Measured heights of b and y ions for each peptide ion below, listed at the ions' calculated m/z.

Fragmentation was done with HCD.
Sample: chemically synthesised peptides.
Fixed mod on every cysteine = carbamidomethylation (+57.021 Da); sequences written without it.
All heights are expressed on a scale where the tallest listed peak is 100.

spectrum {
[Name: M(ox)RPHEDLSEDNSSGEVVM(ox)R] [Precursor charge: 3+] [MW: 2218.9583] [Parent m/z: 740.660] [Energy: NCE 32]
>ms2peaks
1. 175.119   14 "y1"
2. 269.631   9 "b4²⁺"
3. 304.144   14 "b2"
4. 322.154   7 "y2"
5. 334.153   9 "b5²⁺"
6. 391.666   100 "b6²⁺"
7. 421.223   15 "y3"
8. 448.208   27 "b7²⁺"
9. 491.724   22 "b8²⁺"
10. 520.291   14 "y4"
11. 538.255   18 "b4"
12. 556.245   9 "b9²⁺"
13. 613.759   30 "b10²⁺"
14. 649.334   6 "y5"
15. 667.298   15 "b5"
16. 670.780   17 "b11²⁺"
17. 706.355   29 "y6"
18. 782.325   28 "b6"
19. 793.387   25 "y7"
20. 880.419   21 "y8"
21. 895.409   15 "b7"
22. 982.441   7 "b8"
23. 994.462   8 "y9"
24. 1109.489   11 "y10"
25. 1111.484   9 "b9"
26. 1226.511   7 "b10"
27. 1238.532   9 "y11"
}

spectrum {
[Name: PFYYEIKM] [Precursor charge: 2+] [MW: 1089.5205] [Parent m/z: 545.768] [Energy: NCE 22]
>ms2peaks
1. 150.058   17 "y1"
2. 245.128   54 "b2"
3. 278.153   24 "y2"
4. 391.237   28 "y3"
5. 408.192   21 "b3"
6. 471.242   8 "b7²⁺"
7. 520.280   6 "y4"
8. 571.255   9 "b4"
9. 683.343   26 "y5"
10. 700.298   48 "b5"
11. 813.382   63 "b6"
12. 846.407   100 "y6"
13. 941.477   10 "b7"
14. 993.475   44 "y7"
}

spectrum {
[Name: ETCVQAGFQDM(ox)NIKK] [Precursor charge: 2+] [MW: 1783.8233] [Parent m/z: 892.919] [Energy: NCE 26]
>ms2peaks
1. 147.113   8 "y1"
2. 275.208   23 "y2"
3. 388.292   2 "y3"
4. 391.128   42 "b3"
5. 490.197   25 "b4"
6. 502.335   3 "y4"
7. 584.295   6 "y10²⁺"
8. 618.255   19 "b5"
9. 648.324   11 "y11²⁺"
10. 649.370   20 "y5"
11. 689.292   25 "b6"
12. 697.858   10 "y12²⁺"
13. 746.314   7 "b7"
14. 764.397   18 "y6"
15. 777.874   47 "y13²⁺"
16. 828.398   24 "y14²⁺"
17. 892.456   100 "y7"
18. 1021.441   7 "b9"
19. 1039.524   18 "y8"
20. 1096.546   77 "y9"
21. 1136.468   4 "b10"
22. 1167.583   71 "y10"
23. 1295.641   39 "y11"
24. 1394.710   9 "y12"
25. 1510.630   6 "b13"
}

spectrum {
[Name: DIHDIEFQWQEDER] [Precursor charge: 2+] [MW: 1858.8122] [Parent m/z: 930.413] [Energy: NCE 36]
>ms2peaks
1. 175.119   36 "y1"
2. 229.118   5 "b2"
3. 304.162   100 "y2"
4. 366.177   86 "b3"
5. 419.188   14 "y3"
6. 481.204   98 "b4"
7. 548.231   4 "y4"
8. 594.288   16 "b5"
9. 676.290   12 "y5"
10. 723.331   11 "b6"
11. 816.358   5 "y12²⁺"
12. 862.369   31 "y6"
13. 990.428   27 "y7"
14. 1137.496   44 "y8"
15. 1266.539   55 "y9"
16. 1379.623   34 "y10"
17. 1494.650   35 "y11"
}

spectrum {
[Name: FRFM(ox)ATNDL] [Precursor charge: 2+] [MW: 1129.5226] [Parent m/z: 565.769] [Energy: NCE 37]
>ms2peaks
1. 132.102   99 "y1"
2. 247.129   54 "y2"
3. 299.644   28 "b4²⁺"
4. 304.177   76 "b2"
5. 361.172   4 "y3"
6. 385.686   15 "b6²⁺"
7. 451.245   52 "b3"
8. 500.221   8 "b8²⁺"
9. 598.281   100 "b4"
10. 669.318   59 "b5"
11. 770.365   32 "b6"
12. 884.408   27 "b7"
13. 999.435   34 "b8"
}

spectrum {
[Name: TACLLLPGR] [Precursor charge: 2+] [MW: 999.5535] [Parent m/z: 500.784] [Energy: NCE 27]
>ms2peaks
1. 173.092   21 "b2"
2. 175.119   5 "y1"
3. 329.193   57 "y3"
4. 333.123   29 "b3"
5. 414.742   37 "y7²⁺"
6. 442.277   62 "y4"
7. 446.207   13 "b4"
8. 555.361   100 "y5"
9. 559.291   12 "b5"
10. 668.445   56 "y6"
11. 828.476   51 "y7"
}

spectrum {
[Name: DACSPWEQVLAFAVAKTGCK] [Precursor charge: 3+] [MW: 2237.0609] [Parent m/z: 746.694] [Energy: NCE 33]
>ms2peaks
1. 147.113   13 "y1"
2. 187.071   54 "b2"
3. 297.157   1 "y5²⁺"
4. 307.143   8 "y2"
5. 332.676   2 "y6²⁺"
6. 347.102   61 "b3"
7. 364.165   10 "y3"
8. 382.210   6 "y7²⁺"
9. 417.729   10 "y8²⁺"
10. 434.134   8 "b4"
11. 465.213   30 "y4"
12. 491.263   11 "y9²⁺"
13. 526.781   6 "y10²⁺"
14. 583.324   6 "y11²⁺"
15. 593.308   24 "y5"
16. 632.858   7 "y12²⁺"
17. 664.345   48 "y6"
18. 696.887   10 "y13²⁺"
19. 761.408   26 "y14²⁺"
20. 763.413   33 "y7"
21. 834.450   44 "y8"
22. 854.448   17 "y15²⁺"
23. 902.974   100 "y16²⁺"
24. 946.490   42 "y17²⁺"
25. 981.519   55 "y9"
26. 1026.506   7 "y18²⁺"
27. 1052.556   58 "y10"
28. 1073.436   2 "b9"
29. 1165.640   57 "y11"
30. 1264.708   17 "y12"
31. 1392.767   12 "y13"
32. 1521.809   10 "y14"
}

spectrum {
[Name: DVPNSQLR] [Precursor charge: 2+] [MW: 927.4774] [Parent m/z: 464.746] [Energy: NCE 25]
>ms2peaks
1. 215.103   7 "b2"
2. 357.698   100 "y6²⁺"
3. 503.294   3 "y4"
4. 617.337   4 "y5"
5. 714.389   30 "y6"
}